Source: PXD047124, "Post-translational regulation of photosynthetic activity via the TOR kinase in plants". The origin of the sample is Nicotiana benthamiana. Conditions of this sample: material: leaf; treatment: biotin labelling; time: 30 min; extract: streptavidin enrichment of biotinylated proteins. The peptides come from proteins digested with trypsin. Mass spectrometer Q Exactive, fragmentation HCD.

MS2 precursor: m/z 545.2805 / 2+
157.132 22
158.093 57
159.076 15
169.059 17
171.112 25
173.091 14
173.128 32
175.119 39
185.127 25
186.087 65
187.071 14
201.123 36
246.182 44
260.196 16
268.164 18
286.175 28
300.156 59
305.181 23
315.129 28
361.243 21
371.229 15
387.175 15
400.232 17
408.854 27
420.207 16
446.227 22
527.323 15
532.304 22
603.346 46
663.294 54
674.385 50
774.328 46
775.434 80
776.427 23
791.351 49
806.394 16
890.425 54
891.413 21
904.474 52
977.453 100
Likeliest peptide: NAETAASAQVK
Reliability: 0.99
PTMs: none
Formula: C44H76N14O18
Theoretical neutral mass: 1088.5462 Da
Precursor mass error: +0.2 ppm
Explained intensity: 34%
Precursor neutral mass: 1088.546 Da
Order not shown by the fragments: N1-A2, S7-Q9, V10-K11
What each peak is: y2 at 246.182 | y5 at 532.304 | y6 at 603.346 | y7 at 674.385 | y8 at 775.434 | y9 at 904.474 | b2 at 186.087 | b3 at 315.129 | b2-NH3 at 169.059 | a2 at 158.093